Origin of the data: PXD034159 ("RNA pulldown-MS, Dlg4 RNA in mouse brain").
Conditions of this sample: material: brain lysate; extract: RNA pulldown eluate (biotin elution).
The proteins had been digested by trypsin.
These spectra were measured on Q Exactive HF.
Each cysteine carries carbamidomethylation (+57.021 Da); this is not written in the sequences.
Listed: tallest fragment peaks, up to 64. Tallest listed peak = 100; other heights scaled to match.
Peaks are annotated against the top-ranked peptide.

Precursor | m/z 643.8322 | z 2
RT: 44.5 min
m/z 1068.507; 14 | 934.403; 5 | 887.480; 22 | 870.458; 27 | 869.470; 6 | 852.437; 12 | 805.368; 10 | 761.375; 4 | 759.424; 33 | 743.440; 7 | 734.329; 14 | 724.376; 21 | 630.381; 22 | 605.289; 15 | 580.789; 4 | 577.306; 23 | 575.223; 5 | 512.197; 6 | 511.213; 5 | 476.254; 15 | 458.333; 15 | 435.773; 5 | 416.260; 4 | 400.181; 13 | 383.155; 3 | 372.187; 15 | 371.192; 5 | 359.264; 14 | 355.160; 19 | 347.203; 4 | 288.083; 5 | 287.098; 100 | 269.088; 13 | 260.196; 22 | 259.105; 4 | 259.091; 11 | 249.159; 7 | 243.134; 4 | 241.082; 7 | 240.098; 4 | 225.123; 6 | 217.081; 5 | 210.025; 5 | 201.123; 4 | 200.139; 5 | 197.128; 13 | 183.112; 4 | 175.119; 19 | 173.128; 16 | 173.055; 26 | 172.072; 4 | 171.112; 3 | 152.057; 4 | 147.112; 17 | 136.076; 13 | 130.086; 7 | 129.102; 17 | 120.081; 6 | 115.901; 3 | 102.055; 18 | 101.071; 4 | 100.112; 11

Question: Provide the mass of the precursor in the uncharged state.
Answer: First m/z − 1.00728, then × 2: 1285.650 Da.

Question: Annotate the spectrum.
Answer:
- y1, 147.112
- y2, 260.196
- y3, 359.264
- y4, 458.333
- y6, 630.381
- y7, 759.424
- y8, 887.480
- b2, 173.055
- b3, 287.098
- b4, 400.181
- y1-H2O, 129.102
- y1-NH3, 130.086
- y8-H2O, 869.470
- y8-NH3, 870.458
- b3-H2O, 269.088
- b4-NH3, 383.155
- b5-NH3, 511.213
- a3, 259.105
- a4, 372.187
- internal GN, 172.072
- internal IQE, 371.192
- immonium Q, 101.071
- immonium E, 102.055

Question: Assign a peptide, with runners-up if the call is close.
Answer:
  DGNIQEGDVVLK (99%)

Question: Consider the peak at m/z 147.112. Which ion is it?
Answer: m/z 147.112 represents y1, namely the last residue (K), charge 1+.